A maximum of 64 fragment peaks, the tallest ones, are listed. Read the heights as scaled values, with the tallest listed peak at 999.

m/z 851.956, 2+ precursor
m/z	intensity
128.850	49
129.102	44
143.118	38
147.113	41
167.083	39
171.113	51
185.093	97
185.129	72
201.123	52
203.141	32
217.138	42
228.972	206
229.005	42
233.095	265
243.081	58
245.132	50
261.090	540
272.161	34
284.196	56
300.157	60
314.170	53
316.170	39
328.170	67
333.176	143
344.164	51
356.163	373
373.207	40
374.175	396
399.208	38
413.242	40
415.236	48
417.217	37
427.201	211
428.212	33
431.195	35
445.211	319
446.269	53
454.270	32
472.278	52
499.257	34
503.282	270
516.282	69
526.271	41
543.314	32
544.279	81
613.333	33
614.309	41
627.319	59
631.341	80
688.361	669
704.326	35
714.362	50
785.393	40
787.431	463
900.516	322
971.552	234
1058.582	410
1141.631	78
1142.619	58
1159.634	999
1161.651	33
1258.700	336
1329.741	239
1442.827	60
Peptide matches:
* EMLAVTSAIVGQGLGEK [firm]
Modifications: none
Molecular formula: C73H127N19O25S
Monoisotopic mass: 1701.8971 Da
Intensity explained: 87%
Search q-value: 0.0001
Precursor neutral mass: 1701.897 Da
Stretches of unproven order: E1-M2, G13-L14, G15-E16
Interpreted peaks:
129.10	y1-H2O
143.12	int AV-CO
147.11	y1
171.11	int AV
185.13	int LA
201.12	int VT
217.14	int ML-CO
233.10	a2
243.08	b2-H2O
245.13	int ML
261.09	b2
272.16	int AVT
284.20	int LAV
300.16	int LGE
316.17	int MLA
333.18	y3
356.16	b3-H2O
373.21	int TSAI
374.18	b3
415.24	int MLAV
417.22	a4
427.20	b4-H2O
445.21	b4
503.28	y5
516.28	a5
526.27	b5-H2O
544.28	b5
613.33	y6-H2O
614.31	y6-NH3
627.32	b6-H2O
631.34	y6
688.36	y7
785.39	b8-H2O
787.43	y8
900.52	y9
971.55	y10
1058.58	y11
1141.63	y12-H2O
1159.63	y12
1258.70	y13
1329.74	y14
1442.83	y15

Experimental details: Sample conditions: organism: Metallosphaera javensis; material: whole cells; treatment: none (host monoculture). Proteins were subjected to digestion with trypsin. Fragmentation: HCD; instrument: Orbitrap Exploris 480.